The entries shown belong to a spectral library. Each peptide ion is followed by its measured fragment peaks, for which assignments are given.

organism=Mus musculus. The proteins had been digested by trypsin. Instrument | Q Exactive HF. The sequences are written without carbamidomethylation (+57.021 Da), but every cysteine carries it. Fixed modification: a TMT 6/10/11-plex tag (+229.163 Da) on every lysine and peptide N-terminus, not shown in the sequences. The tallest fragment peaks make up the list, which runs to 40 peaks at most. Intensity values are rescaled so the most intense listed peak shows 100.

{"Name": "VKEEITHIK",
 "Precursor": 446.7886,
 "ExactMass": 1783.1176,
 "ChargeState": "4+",
 "mzs": [102.056, 110.072, 120.081, 167.093, 173.150, 188.160, 223.156, 228.181, 230.170, 239.114, 251.150, 301.244, 313.713, 329.239, 343.752, 375.273, 376.276, 386.261, 394.277, 408.274, 443.283, 458.798, 472.295, 472.795, 489.360, 515.340, 528.372, 528.843, 529.337, 557.856, 565.864, 570.354, 570.857, 579.862, 626.420, 634.393, 727.467, 787.457, 790.469, 944.582],
 "intensities": [3, 100, 3, 2, 3, 3, 5, 2, 37, 2, 3, 2, 3, 5, 6, 3, 66, 2, 5, 21, 4, 27, 7, 66, 43, 14, 2, 2, 17, 8, 7, 2, 12, 13, 6, 2, 3, 3, 3, 3],
 "label": ["imm(E)", "imm(H)", "", "", "", "", "int(HI-CO)", "", "cleaved tag", "int(TH)", "int(HI)", "a1", "y3²⁺", "b1", "b2²⁺", "", "y1", "", "", "b3²⁺", "", "", "", "b4²⁺", "y2", "", "", "", "b5²⁺", "", "", "", "b6-H2O²⁺", "b6²⁺", "y3", "", "y4", "", "", "b4"]}
P(correct): 0.99

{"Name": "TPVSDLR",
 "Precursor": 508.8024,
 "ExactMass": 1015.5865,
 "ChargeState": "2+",
 "mzs": [112.087, 115.087, 116.071, 156.113, 157.109, 158.093, 169.134, 173.150, 175.119, 176.160, 186.153, 188.160, 197.129, 200.642, 201.123, 229.167, 230.171, 253.166, 259.197, 271.177, 284.160, 287.192, 288.203, 303.223, 331.218, 381.178, 384.246, 399.188, 499.345, 527.340, 614.374, 657.414, 669.359, 685.373, 686.384, 711.388, 729.399, 859.467, 861.479, 862.478],
 "intensities": [4, 4, 5, 10, 3, 12, 10, 5, 41, 5, 3, 4, 5, 3, 3, 2, 36, 5, 3, 13, 5, 10, 100, 17, 31, 2, 3, 8, 4, 6, 3, 3, 3, 3, 10, 3, 21, 6, 4, 4],
 "label": ["imm(R-NH3)", "", "", "", "y1-H2O", "y1-NH3", "int(PV-CO)", "", "y1", "", "", "", "int(PV)", "", "", "", "cleaved tag", "", "", "y2-NH3", "int(PVS)", "", "y2", "a1", "b1", "", "", "int(PVSD)", "a3", "b3", "b4", "", "y6-NH3", "", "y6", "b5-H2O", "b5", "", "", ""]}
P(correct): 0.99

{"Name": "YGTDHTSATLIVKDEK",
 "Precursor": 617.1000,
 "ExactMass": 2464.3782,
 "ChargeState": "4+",
 "mzs": [110.072, 171.077, 230.171, 242.114, 260.125, 376.276, 379.196, 388.201, 393.235, 402.199, 420.715, 429.720, 430.712, 443.717, 447.314, 450.256, 452.722, 473.235, 478.228, 487.233, 489.306, 505.319, 522.752, 538.841, 551.304, 564.271, 568.331, 573.276, 594.347, 595.384, 620.347, 651.925, 666.331, 702.450, 737.968, 781.483, 803.391, 919.550, 977.607, 1076.677],
 "intensities": [97, 5, 38, 6, 5, 18, 7, 12, 5, 21, 7, 11, 5, 10, 5, 5, 9, 8, 8, 12, 5, 19, 4, 14, 7, 9, 5, 6, 6, 13, 13, 7, 100, 8, 5, 8, 4, 5, 5, 5],
 "label": ["imm(H)", "", "cleaved tag", "int(TSA-H2O)", "int(TSA)", "y1", "", "", "b1", "b5²⁺", "", "", "", "b6-H2O²⁺", "", "b2", "b6²⁺", "", "", "b7-H2O²⁺", "y4²⁺", "y2", "b8-H2O²⁺", "y5²⁺", "b3", "", "", "b9-H2O²⁺", "", "y6²⁺", "y3", "y7²⁺", "b4", "y8²⁺", "y9²⁺", "y10²⁺", "b5", "", "y4", "y5"]}
P(correct): 0.90